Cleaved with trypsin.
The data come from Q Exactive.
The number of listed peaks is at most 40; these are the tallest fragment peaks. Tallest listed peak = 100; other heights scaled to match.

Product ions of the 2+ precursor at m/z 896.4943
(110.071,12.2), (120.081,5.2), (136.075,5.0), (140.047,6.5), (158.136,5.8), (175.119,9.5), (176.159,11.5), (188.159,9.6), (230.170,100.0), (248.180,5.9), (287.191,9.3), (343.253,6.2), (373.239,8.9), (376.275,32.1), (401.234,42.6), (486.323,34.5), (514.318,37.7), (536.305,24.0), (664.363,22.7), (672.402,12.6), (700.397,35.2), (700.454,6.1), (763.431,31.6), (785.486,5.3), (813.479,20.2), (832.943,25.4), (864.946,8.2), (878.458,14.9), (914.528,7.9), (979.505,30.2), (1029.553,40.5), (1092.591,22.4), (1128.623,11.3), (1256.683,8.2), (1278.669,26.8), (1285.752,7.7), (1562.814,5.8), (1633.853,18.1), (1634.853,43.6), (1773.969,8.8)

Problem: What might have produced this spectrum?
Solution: [TMT6plex]-GNIWLTDVQC[Carbamidomethyl]K[TMT6plex] (99%)

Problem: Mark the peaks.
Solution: cleaved tag = 230.17, b1 = 287.19, a2 = 373.24, y1 = 376.28, b2 = 401.23, a3 = 486.32, b3 = 514.32, y2 = 536.31, y3 = 664.36, a4 = 672.40, b4 = 700.40, y4 = 763.43, a5 = 785.49, b5 = 813.48, y5 = 878.46, b6 = 914.53, y6 = 979.51, b7 = 1029.55, y7 = 1092.59, b8 = 1128.62, b9 = 1256.68, y8 = 1278.67

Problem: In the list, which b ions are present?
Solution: b1, b2, b3, b4, b5, b6, b7, b8 and b9.

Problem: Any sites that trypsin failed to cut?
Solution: No site was missed.

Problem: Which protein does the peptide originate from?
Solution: SRCR domain-containing protein (NEMVEDRAFT_v1g124706, A7SND8), residues 167 to 177.

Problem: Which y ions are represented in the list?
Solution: y1, y2, y3, y4, y5, y6, y7 and y8.